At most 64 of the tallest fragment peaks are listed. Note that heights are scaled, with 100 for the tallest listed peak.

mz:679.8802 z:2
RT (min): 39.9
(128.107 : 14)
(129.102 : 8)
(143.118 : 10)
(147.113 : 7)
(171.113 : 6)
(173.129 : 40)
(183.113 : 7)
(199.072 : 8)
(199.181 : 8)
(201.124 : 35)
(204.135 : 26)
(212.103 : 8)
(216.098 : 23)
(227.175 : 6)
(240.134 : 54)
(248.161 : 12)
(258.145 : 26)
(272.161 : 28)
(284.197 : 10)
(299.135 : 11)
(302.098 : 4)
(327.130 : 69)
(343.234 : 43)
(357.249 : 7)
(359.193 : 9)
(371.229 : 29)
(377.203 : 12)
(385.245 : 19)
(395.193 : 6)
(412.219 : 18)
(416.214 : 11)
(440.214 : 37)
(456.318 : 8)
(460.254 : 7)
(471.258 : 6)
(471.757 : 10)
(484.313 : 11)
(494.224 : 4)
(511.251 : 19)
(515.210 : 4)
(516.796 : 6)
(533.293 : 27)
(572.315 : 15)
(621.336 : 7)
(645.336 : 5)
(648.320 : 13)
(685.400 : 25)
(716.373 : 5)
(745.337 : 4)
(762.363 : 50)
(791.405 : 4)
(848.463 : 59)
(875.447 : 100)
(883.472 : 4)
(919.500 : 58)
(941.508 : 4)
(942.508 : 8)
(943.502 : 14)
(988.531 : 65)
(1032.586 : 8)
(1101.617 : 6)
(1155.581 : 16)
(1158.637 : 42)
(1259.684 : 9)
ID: VTGLIINDGVETK [99%]
Formula: C59H103N15O21
Monoisotopic mass: 1357.7453 Da
Precursor mass error: +0.4 ppm
Protein match: Zeta-carotene desaturase (crtQ, P74306)
Organism: Synechocystis sp.
Observed mass: 1357.746 Da
Fragment assignments:
147.11 y1
248.16 y2
377.20 y3
533.29 y5
648.32 y6
762.36 y7
875.45 y8
988.53 y9
1101.62 y10
1158.64 y11
1259.68 y12
201.12 b2
258.15 b3
371.23 b4
484.31 b5
129.10 y1-H2O
359.19 y3-H2O
745.34 y7-NH3
621.34 y12-H2O^2
183.11 b2-H2O
240.13 b3-H2O
173.13 a2
343.23 a4
456.32 a5
143.12 GL-CO internal
171.11 GL internal
199.18 LI-CO internal
227.18 LI internal
272.16 TGL internal
284.20 GLI internal
385.25 TGLI internal

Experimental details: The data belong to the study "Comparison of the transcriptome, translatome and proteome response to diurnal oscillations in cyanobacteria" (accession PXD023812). Organism: Synechocystis sp. PCC 6803 substr. GT-I. Sample details: strain: PCC 6803 substrain GT-I; material: cells; medium: BG-11; setting: turbidostat photobioreactor, artificial day-night light regime, 7% CO2. Protease used: trypsin. Recorded with HCD fragmentation (instrument: Q Exactive HF).